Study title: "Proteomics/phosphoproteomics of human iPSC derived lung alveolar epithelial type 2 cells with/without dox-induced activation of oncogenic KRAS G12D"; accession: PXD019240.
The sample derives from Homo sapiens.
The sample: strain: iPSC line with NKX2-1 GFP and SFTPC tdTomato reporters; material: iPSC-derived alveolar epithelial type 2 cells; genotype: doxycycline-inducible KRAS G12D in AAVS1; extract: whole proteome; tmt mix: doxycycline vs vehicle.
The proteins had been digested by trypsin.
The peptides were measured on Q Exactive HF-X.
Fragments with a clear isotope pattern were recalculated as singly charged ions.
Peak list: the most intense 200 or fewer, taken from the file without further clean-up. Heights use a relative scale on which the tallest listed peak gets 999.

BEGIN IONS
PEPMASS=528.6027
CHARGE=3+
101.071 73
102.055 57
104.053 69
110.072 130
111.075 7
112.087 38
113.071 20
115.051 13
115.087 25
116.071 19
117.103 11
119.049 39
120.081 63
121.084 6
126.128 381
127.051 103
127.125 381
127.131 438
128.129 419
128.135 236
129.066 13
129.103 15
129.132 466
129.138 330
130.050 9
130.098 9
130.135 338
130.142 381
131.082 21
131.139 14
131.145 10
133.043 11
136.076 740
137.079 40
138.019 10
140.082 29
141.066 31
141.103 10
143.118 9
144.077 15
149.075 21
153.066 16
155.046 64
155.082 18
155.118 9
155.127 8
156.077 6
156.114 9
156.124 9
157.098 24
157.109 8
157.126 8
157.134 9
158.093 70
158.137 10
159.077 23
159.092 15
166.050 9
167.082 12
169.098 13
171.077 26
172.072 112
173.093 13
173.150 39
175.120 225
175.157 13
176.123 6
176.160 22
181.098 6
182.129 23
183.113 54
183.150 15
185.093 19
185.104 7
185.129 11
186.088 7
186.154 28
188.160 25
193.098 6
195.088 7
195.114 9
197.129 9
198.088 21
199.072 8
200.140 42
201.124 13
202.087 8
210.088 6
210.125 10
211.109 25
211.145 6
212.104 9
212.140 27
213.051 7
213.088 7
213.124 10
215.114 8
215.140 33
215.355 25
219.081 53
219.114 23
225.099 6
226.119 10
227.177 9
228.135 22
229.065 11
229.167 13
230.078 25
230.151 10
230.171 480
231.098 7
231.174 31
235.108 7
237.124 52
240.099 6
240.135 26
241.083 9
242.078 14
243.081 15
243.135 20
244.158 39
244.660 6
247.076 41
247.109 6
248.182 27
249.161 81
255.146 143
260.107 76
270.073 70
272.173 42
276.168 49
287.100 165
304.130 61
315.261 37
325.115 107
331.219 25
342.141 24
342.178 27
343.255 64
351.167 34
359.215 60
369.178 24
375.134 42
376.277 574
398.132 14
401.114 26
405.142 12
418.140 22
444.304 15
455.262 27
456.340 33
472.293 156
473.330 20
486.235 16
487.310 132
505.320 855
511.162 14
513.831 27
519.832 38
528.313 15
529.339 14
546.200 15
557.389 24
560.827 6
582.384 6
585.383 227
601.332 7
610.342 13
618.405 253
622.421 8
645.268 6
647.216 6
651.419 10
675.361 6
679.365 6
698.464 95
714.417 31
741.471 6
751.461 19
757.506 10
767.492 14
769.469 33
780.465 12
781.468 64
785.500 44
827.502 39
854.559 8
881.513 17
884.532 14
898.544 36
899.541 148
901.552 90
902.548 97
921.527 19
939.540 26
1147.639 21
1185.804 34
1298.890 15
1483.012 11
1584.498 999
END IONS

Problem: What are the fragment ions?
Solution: 376.277 -> y1 +K[TMT6plex]; 505.320 -> y2 +E; 618.405 -> y3 +I; 781.468 -> y4 +Y; 939.540 -> y6 +GT; 172.072 -> b2 +GN; 287.100 -> b3 +D; 418.140 -> b4 +M; 546.200 -> b5 +Q; 645.268 -> b6 +V; 487.310 -> y2-H2O; 244.158 -> y2-H2O++; 921.527 -> y6-H2O; 155.046 -> b2-NH3; 270.073 -> b3-NH3; 401.114 -> b4-NH3; 144.077 -> a2; 375.134 -> int(DMQ); 101.071 -> imm. Q; 102.055 -> imm. E; 104.053 -> imm. M; 136.076 -> imm. Y; 230.171 -> tag ion; 126.128 -> reporter; 127.125 -> reporter; 127.131 -> reporter; 128.129 -> reporter; 128.135 -> reporter; 129.132 -> reporter; 129.138 -> reporter; 130.135 -> reporter; 130.142 -> reporter; 131.139 -> reporter; 131.145 -> reporter; 137.079 -> imm. Y isotope; 231.174 -> tag ion isotope; 244.660 -> y2-H2O++ isotope

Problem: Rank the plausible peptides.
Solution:
- GNDMQVGTYIEK[TMT6plex] (firm)

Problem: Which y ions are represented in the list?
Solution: y1, y2, y3, y4 and y6.

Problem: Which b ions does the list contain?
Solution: b2, b3, b4, b5 and b6.

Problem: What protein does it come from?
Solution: NADH-ubiquinone oxidoreductase 75 kDa subunit, mitochondrial (NDUFS1, P28331), residues 201 to 212.

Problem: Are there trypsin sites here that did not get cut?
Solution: Zero.